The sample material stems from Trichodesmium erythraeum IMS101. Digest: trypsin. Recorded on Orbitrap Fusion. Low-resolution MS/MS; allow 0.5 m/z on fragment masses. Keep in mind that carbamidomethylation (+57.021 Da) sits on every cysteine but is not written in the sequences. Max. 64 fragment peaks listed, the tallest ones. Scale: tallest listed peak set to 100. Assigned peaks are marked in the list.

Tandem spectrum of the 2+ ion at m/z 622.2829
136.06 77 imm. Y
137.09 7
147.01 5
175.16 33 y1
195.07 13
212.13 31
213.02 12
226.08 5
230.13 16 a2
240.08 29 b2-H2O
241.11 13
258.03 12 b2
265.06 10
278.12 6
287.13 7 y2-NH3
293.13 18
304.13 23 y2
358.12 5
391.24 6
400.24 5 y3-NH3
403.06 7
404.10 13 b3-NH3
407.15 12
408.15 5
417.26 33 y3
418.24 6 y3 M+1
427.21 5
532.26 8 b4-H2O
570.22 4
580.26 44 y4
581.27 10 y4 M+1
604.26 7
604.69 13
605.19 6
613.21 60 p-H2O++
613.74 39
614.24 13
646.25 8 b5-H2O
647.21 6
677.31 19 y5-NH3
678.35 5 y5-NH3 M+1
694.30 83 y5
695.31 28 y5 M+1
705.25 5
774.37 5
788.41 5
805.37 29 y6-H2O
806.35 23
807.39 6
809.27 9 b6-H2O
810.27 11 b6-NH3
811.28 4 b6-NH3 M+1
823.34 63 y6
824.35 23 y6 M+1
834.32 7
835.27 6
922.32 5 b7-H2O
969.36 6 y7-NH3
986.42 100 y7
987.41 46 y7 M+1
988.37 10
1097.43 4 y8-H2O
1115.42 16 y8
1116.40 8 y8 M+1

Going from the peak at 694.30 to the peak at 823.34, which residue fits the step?
The interval measures 129.04 and matches glutamate (E), residue mass 129.04.

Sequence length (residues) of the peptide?
Its length is 9 residues.

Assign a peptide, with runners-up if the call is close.
QEYENYIER
Confidence in the match: near certain